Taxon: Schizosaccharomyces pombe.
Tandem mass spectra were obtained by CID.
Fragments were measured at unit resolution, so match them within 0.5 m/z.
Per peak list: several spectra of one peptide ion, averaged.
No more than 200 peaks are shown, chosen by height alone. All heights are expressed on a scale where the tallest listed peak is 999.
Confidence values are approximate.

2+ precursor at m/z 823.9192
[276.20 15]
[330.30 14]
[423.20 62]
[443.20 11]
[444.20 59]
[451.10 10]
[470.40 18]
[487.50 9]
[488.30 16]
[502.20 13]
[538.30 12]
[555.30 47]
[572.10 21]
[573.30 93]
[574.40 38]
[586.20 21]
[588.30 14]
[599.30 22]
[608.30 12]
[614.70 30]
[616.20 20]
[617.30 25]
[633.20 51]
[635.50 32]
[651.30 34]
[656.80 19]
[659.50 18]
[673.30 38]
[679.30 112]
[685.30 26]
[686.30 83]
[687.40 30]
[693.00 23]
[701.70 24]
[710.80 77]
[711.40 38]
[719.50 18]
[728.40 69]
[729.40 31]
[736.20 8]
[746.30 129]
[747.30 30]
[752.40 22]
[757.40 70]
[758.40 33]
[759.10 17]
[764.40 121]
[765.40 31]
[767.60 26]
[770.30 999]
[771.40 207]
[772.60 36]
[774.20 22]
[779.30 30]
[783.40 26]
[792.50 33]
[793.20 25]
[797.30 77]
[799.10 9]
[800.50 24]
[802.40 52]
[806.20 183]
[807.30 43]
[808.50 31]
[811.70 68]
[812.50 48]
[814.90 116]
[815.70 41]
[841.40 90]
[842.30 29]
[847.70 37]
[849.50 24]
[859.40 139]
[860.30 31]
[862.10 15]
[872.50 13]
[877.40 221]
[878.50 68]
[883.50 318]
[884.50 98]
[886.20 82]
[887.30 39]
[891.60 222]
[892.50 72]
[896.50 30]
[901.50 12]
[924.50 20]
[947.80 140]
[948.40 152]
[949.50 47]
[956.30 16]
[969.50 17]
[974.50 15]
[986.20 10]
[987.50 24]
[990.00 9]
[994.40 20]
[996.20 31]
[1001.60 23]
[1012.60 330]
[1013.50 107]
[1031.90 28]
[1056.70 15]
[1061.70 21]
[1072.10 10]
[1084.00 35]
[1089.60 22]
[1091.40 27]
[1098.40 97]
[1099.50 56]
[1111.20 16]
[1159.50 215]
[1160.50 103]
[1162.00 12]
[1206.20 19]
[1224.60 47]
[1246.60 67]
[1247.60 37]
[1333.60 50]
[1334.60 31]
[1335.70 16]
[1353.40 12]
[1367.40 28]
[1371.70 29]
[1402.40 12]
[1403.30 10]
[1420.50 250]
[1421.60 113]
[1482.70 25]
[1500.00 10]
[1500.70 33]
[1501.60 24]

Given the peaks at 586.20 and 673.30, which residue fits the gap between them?
The gap comes to 87.10. The residue that fits is serine (S), residue mass 87.03.

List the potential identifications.
IISSSFELPSYFEK [99%]

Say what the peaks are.
y3 (423.20) | y4 (586.20) | b6-H2O (617.30) | y5 (673.30) | b7-H2O (746.30) | b7-H2O+i (747.30) | y6-H2O (752.40) | b7 (764.40) | b7+i (765.40) | y6 (770.30) | y6+i (771.40) | prec-H2O²⁺ (814.90) | b8-H2O (859.40) | b8-H2O+i (860.30) | b8 (877.40) | b8+i (878.50) | y7 (883.50) | y7+i (884.50) | y8-H2O (994.40) | y8 (1012.60) | y8+i (1013.50) | y9 (1159.50) | y9+i (1160.50) | b11 (1224.60) | y10 (1246.60) | y10+i (1247.60) | y11 (1333.60) | y11+i (1334.60) | b12 (1371.70) | y12 (1420.50) | y12+i (1421.60) | b13-H2O (1482.70) | b13 (1500.70) | b13+i (1501.60)

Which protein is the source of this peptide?
rRNA-processing protein fcf2 (fcf2, O42877), residues 47 to 60.